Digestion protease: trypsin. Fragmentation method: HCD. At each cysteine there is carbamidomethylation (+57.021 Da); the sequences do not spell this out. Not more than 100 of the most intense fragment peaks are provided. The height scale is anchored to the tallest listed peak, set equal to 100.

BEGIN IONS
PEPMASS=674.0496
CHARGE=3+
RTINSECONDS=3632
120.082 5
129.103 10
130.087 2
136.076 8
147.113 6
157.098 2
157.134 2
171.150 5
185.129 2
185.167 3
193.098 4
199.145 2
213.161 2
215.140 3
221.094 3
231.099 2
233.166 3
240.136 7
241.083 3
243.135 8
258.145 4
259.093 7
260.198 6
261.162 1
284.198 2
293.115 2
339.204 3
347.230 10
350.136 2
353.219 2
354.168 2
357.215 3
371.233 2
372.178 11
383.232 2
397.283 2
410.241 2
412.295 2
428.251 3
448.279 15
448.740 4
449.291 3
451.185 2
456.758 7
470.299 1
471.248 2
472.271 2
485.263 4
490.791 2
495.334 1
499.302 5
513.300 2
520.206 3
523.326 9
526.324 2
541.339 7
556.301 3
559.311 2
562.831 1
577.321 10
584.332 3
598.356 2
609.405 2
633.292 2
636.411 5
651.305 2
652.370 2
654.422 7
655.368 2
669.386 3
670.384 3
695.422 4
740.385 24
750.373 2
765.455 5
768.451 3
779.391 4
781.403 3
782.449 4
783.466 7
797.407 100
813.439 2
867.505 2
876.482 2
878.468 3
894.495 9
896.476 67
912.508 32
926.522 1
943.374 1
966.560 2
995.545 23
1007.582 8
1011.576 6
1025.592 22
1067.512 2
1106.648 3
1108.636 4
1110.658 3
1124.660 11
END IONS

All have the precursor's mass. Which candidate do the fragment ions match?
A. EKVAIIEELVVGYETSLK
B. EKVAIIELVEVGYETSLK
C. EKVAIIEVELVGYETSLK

EKVAIIEELVVGYETSLK, candidate A.

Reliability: almost certain
Labelled peaks:
y1-H2O: 129.103
y1-NH3: 130.087
Imm-Y: 136.076
y1: 147.113
internal-VG: 157.098
internal-AI-CO: 157.134
internal-VV-CO: 171.150
internal-AI: 185.129
internal-LV-CO: 185.167
internal-GY-CO: 193.098
internal-VV: 199.145
internal-LV: 213.161
internal-IE-CO: 215.140
internal-GY: 221.094
internal-ET: 231.099
b2-H2O: 240.136
internal-EE-H2O: 241.083
internal-IE: 243.135
b2: 258.145
internal-EE: 259.093
y2: 260.198
internal-VAI: 284.198
internal-YE: 293.115
b3-H2O: 339.204
y3: 347.230
internal-GYE: 350.136
internal-IEE-H2O: 354.168
b3: 357.215
internal-IEE: 372.178
b7-H2O++: 383.232
internal-VAII: 397.283
b4-H2O: 410.241
internal-KVAI: 412.295
b4: 428.251
y4: 448.279
y8++: 448.740
internal-GYET: 451.185
b8++: 456.758
internal-EELV: 471.248
internal-IIEE: 485.263
b9++: 513.300
b5-H2O: 523.326
b5: 541.339
y5-H2O: 559.311
b10++: 562.831
y5: 577.321
b6-H2O: 636.411
b6: 654.422
y6: 740.385
b7-H2O: 765.455
y7-H2O: 779.391
b7: 783.466
y7: 797.407
y8-H2O: 878.468
b8-H2O: 894.495
y8: 896.476
b8: 912.508
y9: 995.545
b9-H2O: 1007.582
b9: 1025.592
b10-H2O: 1106.648
y10: 1108.636
b10: 1124.660